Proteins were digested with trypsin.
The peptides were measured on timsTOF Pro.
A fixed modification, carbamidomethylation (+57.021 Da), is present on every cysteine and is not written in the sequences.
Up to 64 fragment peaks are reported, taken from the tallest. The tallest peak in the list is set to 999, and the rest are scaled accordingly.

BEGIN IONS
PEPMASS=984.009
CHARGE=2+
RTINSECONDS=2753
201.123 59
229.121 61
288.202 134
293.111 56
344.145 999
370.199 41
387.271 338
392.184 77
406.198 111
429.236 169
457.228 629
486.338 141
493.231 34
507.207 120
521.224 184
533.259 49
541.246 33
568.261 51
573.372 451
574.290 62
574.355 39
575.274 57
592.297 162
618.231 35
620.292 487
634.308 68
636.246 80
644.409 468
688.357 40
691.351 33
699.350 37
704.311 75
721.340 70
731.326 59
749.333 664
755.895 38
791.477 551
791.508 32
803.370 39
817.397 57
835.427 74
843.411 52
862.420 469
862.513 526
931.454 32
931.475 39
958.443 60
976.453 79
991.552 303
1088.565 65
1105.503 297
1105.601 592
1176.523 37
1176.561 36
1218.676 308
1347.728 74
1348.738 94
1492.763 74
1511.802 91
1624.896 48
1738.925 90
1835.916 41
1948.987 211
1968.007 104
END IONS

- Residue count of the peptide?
  Its length is 17 residues.

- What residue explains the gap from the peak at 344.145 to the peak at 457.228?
  A difference of 113.083 is observed; it matches leucine or isoleucine (L/I), residue mass 113.084.

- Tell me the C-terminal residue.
  Arginine, symbol R.

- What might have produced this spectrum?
  DIDLYELNEAFASVVLR
Match probability: 99%

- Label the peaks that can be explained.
  344.145 b3 | 749.333 b6 | 457.228 b4 | 1105.601 y10 | 791.477 y7 | 862.513 y8 | 620.292 b5 | 862.420 b7 | 644.409 y6 | 573.372 y5 | 387.271 y3 | 1218.676 y11 | 991.552 y9 | 1105.503 b9 | 521.224 int. DLYE | 429.236 a4 | 592.297 a5 | 486.338 y4 | 288.202 y2 | 406.198 int. LYE | 1348.738 y12 M+1 | 976.453 b8 | 392.184 int. DLY | 1347.728 y12 | 1492.763 y13-H2O | 721.340 a6 | 1088.565 y10-NH3 | 229.121 b2 | 958.443 b8-H2O | 731.326 b6-H2O | 201.123 a2 | 293.111 int. YE | 755.895 y13²⁺

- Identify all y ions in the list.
  y2, y3, y4, y5, y6, y7, y8, y9, y10, y11, y12 and y13.

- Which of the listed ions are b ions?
  b2, b3, b4, b5, b6, b7, b8 and b9.